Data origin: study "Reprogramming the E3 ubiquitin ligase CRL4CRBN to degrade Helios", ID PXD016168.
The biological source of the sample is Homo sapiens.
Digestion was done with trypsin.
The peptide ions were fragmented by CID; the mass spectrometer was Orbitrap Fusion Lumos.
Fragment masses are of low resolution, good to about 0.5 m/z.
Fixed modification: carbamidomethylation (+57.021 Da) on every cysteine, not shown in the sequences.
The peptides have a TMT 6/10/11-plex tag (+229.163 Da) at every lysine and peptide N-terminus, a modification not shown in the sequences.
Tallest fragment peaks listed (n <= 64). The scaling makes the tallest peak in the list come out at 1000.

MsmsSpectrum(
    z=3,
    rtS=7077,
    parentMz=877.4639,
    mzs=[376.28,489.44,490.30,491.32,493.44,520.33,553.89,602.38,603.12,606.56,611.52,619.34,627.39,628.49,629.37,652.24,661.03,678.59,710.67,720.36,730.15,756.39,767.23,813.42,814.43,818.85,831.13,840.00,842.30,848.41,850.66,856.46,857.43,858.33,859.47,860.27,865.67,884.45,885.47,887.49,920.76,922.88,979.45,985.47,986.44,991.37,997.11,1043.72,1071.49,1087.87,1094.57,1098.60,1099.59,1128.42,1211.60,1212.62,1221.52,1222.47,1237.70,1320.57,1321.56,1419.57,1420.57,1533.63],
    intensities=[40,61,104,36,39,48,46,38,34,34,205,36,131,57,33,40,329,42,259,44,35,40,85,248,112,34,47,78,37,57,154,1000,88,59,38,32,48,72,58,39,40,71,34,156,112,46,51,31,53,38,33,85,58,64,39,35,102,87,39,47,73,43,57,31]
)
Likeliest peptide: LM[Oxidation]ETQEEDVVLLTAGEHNK
Confidence in the match: 99%
Modifications: oxidation on M2 | Monoisotopic mass: 2629.3675 Da | Precursor mass error: +0.9 ppm | Backbone bonds with an ion: 13 of 18 | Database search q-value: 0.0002 | Source protein: Aspartate--tRNA ligase, mitochondrial (DARS2, Q6PI48) | Position in protein: 429-447 | Species: Homo sapiens | Neutral mass: 2629.370 Da
Ions assigned:
376.28: y1
490.30: y2 or b2
606.56: y9(2+)
611.52: b8(2+)
619.34: b3
627.39: y3
628.49: y3 isotope
661.03: b9(2+)
710.67: b10(2+)
720.36: b4
756.39: y4
767.23: b11(2+)
813.42: y5
814.43: y5 isotope
848.41: b5
884.45: y6
985.47: y7
986.44: y7 isotope
1098.60: y8
1099.59: y8 isotope
1211.60: y9
1212.62: y9 isotope
1221.52: b8
1222.47: b8 isotope
1320.57: b9
1419.57: b10